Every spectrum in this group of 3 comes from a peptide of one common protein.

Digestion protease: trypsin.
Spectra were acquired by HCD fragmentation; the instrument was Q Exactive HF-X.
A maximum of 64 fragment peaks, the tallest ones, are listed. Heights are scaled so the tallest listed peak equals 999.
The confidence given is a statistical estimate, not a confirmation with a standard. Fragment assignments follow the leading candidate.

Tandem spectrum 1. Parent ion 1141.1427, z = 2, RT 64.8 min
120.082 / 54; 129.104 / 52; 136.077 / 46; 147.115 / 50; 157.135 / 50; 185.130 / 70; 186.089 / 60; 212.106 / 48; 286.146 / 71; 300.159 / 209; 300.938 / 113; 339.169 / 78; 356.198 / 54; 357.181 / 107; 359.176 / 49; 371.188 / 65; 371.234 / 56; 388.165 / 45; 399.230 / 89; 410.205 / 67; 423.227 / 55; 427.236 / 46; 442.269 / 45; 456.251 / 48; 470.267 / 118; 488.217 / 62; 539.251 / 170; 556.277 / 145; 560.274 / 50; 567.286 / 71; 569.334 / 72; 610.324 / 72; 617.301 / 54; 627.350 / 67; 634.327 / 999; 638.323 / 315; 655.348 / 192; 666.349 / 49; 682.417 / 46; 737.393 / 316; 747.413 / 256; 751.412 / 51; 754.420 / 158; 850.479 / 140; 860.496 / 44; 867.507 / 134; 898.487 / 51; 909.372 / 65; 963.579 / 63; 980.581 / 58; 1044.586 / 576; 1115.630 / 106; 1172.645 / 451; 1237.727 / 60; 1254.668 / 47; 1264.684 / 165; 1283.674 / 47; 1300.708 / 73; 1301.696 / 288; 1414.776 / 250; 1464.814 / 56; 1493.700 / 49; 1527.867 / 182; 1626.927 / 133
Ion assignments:
* 147.115 = y_1 +K
* 423.227 = y_3 +FE
* 634.327 = y_5 +PN
* 747.413 = y_6 +L
* 860.496 = y_7 +I
* 1044.586 = y_9 +PS
* 1115.630 = y_10 +A
* 1172.645 = y_11 +G
* 1301.696 = y_12 +E
* 1414.776 = y_13 +L
* 1527.867 = y_14 +I
* 1626.927 = y_15 +V
* 186.089 = b_2 +AN
* 356.198 = b_4 +LG
* 427.236 = b_5 +A
* 556.277 = b_6 +E
* 655.348 = b_7 +V
* 754.420 = b_8 +V
* 867.507 = b_9 +I
* 980.581 = b_10 +L
* 129.104 = y_1-H2O
* 617.301 = y_5-NH3
* 1283.674 = y_12-H2O
* 339.169 = b_4-NH3
* 410.205 = b_5-NH3
* 539.251 = b_6-NH3
* 638.323 = b_7-NH3
* 737.393 = b_8-NH3
* 850.479 = b_9-NH3
* 627.350 = a_7
* 212.106 = internal-PN
* 300.159 = internal-AEV
* 357.181 = internal-GAEV
* 359.176 = internal-PNF
* 399.230 = internal-AEVV
* 488.217 = internal-PNFE
* 120.082 = immonium F
Top candidate: ANLGAEVVILEGAPSILPNFEK
Conf.: very high

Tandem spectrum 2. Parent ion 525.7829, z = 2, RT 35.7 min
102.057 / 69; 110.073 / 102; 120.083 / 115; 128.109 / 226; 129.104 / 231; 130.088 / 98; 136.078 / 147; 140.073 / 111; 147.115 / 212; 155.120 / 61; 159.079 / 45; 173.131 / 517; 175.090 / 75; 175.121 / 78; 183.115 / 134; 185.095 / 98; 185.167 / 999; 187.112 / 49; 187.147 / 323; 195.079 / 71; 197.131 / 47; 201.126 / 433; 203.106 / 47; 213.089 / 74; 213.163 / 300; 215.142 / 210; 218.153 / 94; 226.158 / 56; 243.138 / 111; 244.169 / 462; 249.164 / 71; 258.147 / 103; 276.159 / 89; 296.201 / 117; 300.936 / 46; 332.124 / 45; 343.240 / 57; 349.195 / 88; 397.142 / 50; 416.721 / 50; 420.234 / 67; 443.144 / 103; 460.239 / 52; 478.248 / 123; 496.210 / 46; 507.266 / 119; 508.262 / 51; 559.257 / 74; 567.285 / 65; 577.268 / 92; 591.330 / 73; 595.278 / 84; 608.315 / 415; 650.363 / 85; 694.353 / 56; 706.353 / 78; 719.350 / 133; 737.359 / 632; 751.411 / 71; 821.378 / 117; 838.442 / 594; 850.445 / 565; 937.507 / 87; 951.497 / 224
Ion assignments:
* 147.115 = y_1 +K
* 218.153 = y_2 +A
* 349.195 = y_3 +M
* 420.234 = y_4 +A
* 507.266 = y_5 +S
* 608.315 = y_6 +T
* 737.359 = y_7 +E
* 850.445 = y_8 +I
* 951.497 = y_9 +T
* 201.126 = b_2 +VT
* 129.104 = y_1-H2O
* 130.088 = y_1-NH3
* 719.350 = y_7-H2O
* 416.721 = y_8-H2O++
* 183.115 = b_2-H2O
* 296.201 = b_3-H2O
* 173.131 = a_2
* 102.057 = immonium E
Top candidate: VTIETSAMAK
Conf.: very high

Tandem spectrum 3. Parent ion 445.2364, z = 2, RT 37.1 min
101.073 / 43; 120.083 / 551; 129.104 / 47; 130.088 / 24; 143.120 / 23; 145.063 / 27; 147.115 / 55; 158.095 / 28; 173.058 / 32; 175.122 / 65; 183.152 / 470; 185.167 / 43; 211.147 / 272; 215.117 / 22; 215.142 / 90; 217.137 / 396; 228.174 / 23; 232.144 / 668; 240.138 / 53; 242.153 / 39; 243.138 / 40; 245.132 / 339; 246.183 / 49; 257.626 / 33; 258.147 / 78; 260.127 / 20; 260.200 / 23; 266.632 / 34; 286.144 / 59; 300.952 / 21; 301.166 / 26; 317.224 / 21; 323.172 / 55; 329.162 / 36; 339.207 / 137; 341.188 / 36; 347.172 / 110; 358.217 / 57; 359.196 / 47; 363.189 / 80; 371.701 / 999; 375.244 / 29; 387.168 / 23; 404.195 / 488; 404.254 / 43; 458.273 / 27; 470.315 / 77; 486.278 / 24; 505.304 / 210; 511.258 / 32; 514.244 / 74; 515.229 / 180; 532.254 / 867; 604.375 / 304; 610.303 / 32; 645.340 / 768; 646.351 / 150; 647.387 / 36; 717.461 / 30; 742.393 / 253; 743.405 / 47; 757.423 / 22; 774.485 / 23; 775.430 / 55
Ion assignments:
* 175.122 = y_1 +R
* 232.144 = y_2 +G
* 347.172 = y_3 +N[Deamidated]
* 404.195 = y_4 +G
* 532.254 = y_5 +Q
* 266.632 = y_5++
* 645.340 = y_6 +L
* 323.172 = y_6++
* 742.393 = y_7 +P
* 371.701 = y_7++
* 245.132 = b_2 +FP
* 358.217 = b_3 +L
* 486.278 = b_4 +Q
* 158.095 = y_1-NH3
* 215.117 = y_2-NH3
* 329.162 = y_3-H2O
* 387.168 = y_4-NH3
* 515.229 = y_5-NH3
* 363.189 = y_7-NH3++
* 217.137 = a_2
* 145.063 = internal-GN[Deamidated]-CO
* 173.058 = internal-GN[Deamidated]
* 183.152 = internal-PL-CO
* 211.147 = internal-PL
* 242.153 = internal-LQ
* 339.207 = internal-PLQ
* 511.258 = internal-PLQGN[Deamidated]
* 101.073 = immonium Q
* 120.083 = immonium F
Top candidate: FPLQGN[Deamidated]GR
Conf.: very high

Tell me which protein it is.
Dihydrolipoyl dehydrogenase (lpdA, A0AAW9K3A7, Carnobacterium maltaromaticum).

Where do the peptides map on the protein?
ANLGAEVVILEGAPSILPNFEK (197-218), VTIETSAMAK (233-242), FPLQGNGR (381-388).

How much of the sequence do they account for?
The protein has 468 residues and they cover 40 of them (9%).